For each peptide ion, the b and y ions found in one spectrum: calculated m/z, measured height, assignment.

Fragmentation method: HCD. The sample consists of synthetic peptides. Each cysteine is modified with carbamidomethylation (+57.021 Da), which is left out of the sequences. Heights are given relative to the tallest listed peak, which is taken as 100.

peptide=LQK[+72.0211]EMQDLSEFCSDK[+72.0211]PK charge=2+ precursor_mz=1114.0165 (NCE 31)
147.1128 39 y1
242.1499 61 b2
244.1656 100 y2
442.2660 64 b3
444.2816 17 y3
559.3086 38 y4
571.3086 53 b4
641.8029 9 y10^2
646.3406 37 y5
702.3491 41 b5
711.3345 30 b11^2
828.8658 5 y13^2
945.4346 3 b7
1058.5187 6 b8
1525.6840 11 y12
1581.6924 56 b12

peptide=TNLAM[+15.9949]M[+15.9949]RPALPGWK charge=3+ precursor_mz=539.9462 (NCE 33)
147.1128 42 y1
216.0979 100 b2
244.1368 2 y4^2
329.1819 11 b3
333.1921 19 y2
390.2136 10 y3
462.7743 4 y8^2
487.2664 94 y4
536.2921 7 y9^2
600.3504 4 y5
609.8098 21 y10^2
645.3283 38 y11^2
701.8703 26 y12^2
758.8918 5 y13^2
768.4403 13 y7
924.5414 5 y8
1071.5768 3 y9
1289.6493 2 y11

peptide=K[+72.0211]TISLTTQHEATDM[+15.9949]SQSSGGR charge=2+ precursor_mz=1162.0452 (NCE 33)
175.1190 100 y1
678.3165 32 y7
1645.7738 59 b14

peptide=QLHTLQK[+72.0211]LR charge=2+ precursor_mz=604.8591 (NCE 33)
175.1190 33 y1
242.1499 7 b2
288.2030 16 y2
379.2088 7 b3
488.3191 28 y3
616.3777 100 y4
729.4617 73 y5

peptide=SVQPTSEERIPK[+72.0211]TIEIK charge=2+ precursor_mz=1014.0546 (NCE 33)
147.1128 67 y1
187.1077 55 b2
260.1969 69 y2
315.1663 54 b3
389.2395 23 y3
502.3235 13 y4
513.2667 10 b5
603.3712 8 y5
763.3965 15 b13^2
856.9751 68 y14^2
900.5400 32 y7
921.0044 16 y15^2
970.5386 11 y16^2
1127.5691 36 b10
1169.7252 17 y9
1298.7678 20 y10
1424.7380 13 b12
1525.7856 17 b13
1615.8901 13 y13
1712.9429 100 y14
1767.9124 30 b15

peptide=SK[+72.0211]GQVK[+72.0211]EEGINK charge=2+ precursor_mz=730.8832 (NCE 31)
147.1128 33 y1
261.1557 32 y2
288.1554 100 b2
345.1768 32 b3
374.2398 7 y3
431.2613 16 y4
445.2349 5 y7^2
473.2354 17 b4
494.7691 6 y8^2
560.3038 18 y5
572.3038 33 b5
587.3091 4 y10^2
689.3464 46 y6
772.4199 2 b6
889.4625 40 y7
901.4625 2 b7
988.5309 36 y8
1030.5051 2 b8
1087.5266 2 b9
1116.5895 10 y9
1173.6110 88 y10
1200.6107 2 b10

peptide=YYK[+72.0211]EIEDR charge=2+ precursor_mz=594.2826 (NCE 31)
175.1190 92 y1
290.1459 9 y2
327.1339 11 b2
331.1612 6 y5^2
419.1885 14 y3
431.2193 30 y6^2
507.2267 1 b7^2
512.7509 10 y7^2
527.2500 16 b3
532.2725 19 y4
656.2926 5 b4
661.3151 50 y5
769.3767 12 b5
861.4312 100 y6
1024.4945 18 y7

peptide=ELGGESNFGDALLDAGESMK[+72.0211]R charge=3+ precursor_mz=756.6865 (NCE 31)
175.1190 74 y1
243.1339 42 b2
253.6414 15 y3^2
300.1554 36 b3
357.1768 4 b4
375.2350 27 y2
573.2515 12 b6
593.3076 52 y4
687.2944 12 b7
779.3716 100 y6
850.4088 47 y7
965.4357 81 y8
1006.4113 15 b10
1013.4628 29 y19^2
1070.0048 4 y20^2
1078.5198 67 y9
1190.5323 46 b12
1191.6038 6 y10

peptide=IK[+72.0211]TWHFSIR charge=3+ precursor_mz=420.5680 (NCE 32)
175.1190 100 y1
288.2030 42 y2
301.1708 1 b4^2
314.2074 2 b2
330.1848 27 y5^2
375.2350 12 y3
415.2551 9 b3
423.2245 30 y6^2
473.7483 2 y7^2
522.3035 50 y4
573.8063 54 y8^2
659.3624 39 y5
845.4417 13 y6
946.4894 10 y7